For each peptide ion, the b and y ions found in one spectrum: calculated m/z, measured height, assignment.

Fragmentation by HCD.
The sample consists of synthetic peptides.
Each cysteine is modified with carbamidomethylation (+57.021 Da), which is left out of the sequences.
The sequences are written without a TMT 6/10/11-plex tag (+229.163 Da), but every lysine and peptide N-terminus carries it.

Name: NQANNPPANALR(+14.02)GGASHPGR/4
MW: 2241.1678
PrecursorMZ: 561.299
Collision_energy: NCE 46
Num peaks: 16
165.1002 3 y3++
175.1190 29 y1
329.1932 44 y3
344.2131 53 b1
466.2521 9 y4
472.2717 100 b2
543.3088 52 b3
546.8047 8 y11++
603.8262 17 y12++
639.3447 29 y13++
657.3517 53 b4
681.3427 6 y7
687.8711 68 y14++
736.3975 37 y15++
738.3641 24 y8
771.3947 29 b5

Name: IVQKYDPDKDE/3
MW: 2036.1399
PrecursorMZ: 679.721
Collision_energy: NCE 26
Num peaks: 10
343.2543 3 b1
464.3232 2 b4++
545.8549 2 b5++
603.3683 100 b6++
620.3453 6 y3
709.4082 9 b8++
798.4195 1 y9++
832.4250 43 y5
847.9537 4 y10++
947.4519 1 y6

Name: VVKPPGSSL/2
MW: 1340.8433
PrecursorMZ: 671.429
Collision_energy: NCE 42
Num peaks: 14
132.1019 1 y1
219.1339 3 y2
306.1660 1 y3
329.2386 54 b1
428.3070 34 b2
441.8125 5 b4++
460.2402 23 y5
518.8496 9 b6++
557.2930 100 y6
562.3656 8 b7++
605.8817 3 b8++
785.5649 6 b3
914.5508 6 y7
1013.6193 3 y8

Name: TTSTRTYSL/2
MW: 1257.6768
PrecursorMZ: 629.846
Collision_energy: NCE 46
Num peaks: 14
132.1019 34 y1
219.1339 56 y2
331.2179 69 b1
388.7268 30 b5++
432.2656 73 b2
439.2507 9 b6++
519.2976 100 b3
520.7823 8 b7++
564.2983 15 b8++
620.3453 51 b4
639.3461 14 y5
740.3937 8 y6
827.4258 7 y7
928.4734 17 y8